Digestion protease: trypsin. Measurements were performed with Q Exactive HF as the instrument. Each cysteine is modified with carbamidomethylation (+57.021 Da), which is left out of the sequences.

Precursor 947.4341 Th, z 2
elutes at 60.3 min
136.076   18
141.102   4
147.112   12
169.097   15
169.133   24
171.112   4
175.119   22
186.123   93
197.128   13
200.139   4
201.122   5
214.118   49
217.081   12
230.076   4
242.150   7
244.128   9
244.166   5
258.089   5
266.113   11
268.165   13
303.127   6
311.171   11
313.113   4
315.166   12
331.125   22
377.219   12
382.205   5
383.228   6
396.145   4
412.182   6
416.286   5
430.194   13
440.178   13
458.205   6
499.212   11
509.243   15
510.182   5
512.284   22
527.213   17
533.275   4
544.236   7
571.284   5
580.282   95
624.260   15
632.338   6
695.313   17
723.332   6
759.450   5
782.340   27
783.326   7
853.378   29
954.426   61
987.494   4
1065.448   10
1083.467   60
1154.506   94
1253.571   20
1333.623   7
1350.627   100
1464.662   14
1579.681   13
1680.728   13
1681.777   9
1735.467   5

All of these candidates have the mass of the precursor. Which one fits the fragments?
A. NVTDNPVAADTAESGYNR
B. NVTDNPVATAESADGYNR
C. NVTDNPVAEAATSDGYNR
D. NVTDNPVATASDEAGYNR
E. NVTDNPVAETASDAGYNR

E - NVTDNPVAETASDAGYNR.

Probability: 0.99
Peak assignments:
* 1350.627 = y13
* 580.282 = y5
* 1154.506 = y11
* 186.123 = a2
* 954.426 = y9
* 1083.467 = y10
* 214.118 = b2
* 853.378 = y8
* 782.340 = y7
* 169.133 = int. PV-CO
* 175.119 = y1
* 331.125 = int. TDN
* 1253.571 = y12
* 136.076 = immonium Y
* 527.213 = b5-NH3
* 695.313 = y6
* 509.243 = y4
* 624.260 = b6-NH3
* 1464.662 = y14
* 268.165 = int. PVA
* 1680.728 = y16
* 197.128 = int. PV
* 430.194 = b4
* 1579.681 = y15
* 315.166 = b3
* 217.081 = int. TD
* 311.171 = int. NPV
* 1065.448 = y10-H2O
* 544.236 = b5
* 723.332 = b7-NH3
* 412.182 = b4-H2O
* 201.122 = int. VT
* 382.205 = int. NPVA
* 313.113 = int. TDN-H2O
* 230.076 = int. DN
* 171.112 = int. VA